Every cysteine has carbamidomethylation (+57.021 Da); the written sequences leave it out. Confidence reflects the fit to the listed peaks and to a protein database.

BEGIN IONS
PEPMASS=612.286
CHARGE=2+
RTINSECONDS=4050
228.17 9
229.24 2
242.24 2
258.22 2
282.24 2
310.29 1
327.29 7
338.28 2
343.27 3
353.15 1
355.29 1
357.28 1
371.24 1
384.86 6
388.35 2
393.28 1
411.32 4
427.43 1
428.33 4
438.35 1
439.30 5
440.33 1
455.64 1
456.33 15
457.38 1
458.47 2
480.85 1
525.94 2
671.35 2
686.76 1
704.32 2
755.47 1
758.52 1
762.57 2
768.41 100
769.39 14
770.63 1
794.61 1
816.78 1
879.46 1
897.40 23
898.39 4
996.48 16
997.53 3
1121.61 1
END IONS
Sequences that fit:
- INVEPDYM[+15.9949]AR: fairly high
Modifications: oxidation on M8; Molecular formula: C52H82N14O18S; Intensity explained: 81%; Cleavages seen: 4 of 9; Organism: Bdellovibrio bacteriovorus; Stretches of unproven order: I1-N2, P5-Y7, M8-R10
Interpreted peaks: b(2) at 228.17 | b(3) at 327.29 | y(6)(2+) at 384.86 | y(3) at 393.28 | a(4) at 428.33 | b(4)-17 at 439.30 | b(4)-17 isotope at 440.33 | b(4) at 456.33 | b(4) isotope at 457.38 | y(6) at 768.41 | y(6) isotope at 769.39 | y(7) at 897.40 | y(7) isotope at 898.39 | y(8) at 996.48 | y(8) isotope at 997.53

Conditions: Sample conditions: organism: Bdellovibrio bacteriovorus; material: cells; extract: sucrose gradient top fraction (soluble cytosolic proteins); method: LTQ Orbitrap Velos, CID, 120 min stepped gradient. The enzyme used for digestion was trypsin. Fragmentation was done with CID. Fragments were measured at unit resolution, so match them within 0.5 m/z.